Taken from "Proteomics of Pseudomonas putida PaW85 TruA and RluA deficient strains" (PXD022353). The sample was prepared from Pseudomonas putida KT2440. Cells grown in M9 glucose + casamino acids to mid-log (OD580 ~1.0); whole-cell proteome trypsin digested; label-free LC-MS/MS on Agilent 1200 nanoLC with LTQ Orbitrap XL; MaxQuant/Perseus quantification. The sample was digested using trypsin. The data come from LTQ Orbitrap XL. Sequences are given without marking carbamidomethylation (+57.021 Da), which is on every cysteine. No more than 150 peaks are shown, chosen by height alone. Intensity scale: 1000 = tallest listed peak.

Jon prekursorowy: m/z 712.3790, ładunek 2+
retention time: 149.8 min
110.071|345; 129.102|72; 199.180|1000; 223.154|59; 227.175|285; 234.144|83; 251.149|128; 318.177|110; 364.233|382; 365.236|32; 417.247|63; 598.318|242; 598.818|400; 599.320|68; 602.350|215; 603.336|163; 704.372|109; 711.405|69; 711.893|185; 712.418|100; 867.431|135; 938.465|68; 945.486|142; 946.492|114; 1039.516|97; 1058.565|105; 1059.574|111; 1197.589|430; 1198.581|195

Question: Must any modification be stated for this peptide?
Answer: No.

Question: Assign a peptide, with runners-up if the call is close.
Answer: LISATAYTWVNGK
Assignment confidence: very strong

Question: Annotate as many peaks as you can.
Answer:
y_1-H2O: 129.102
a_2: 199.180
b_2: 227.175
y_3: 318.177
y_4: 417.247
y_5: 603.336
y_6: 704.372
y_7: 867.431
y_8: 938.465
y_9: 1039.516
y_11: 1197.589
Probable co-eluting peptide: IIHIDIDPASISK [z=2] - y_2 234.144, b_3 364.233, y_6 602.350, y_9 945.486, y_10 1058.565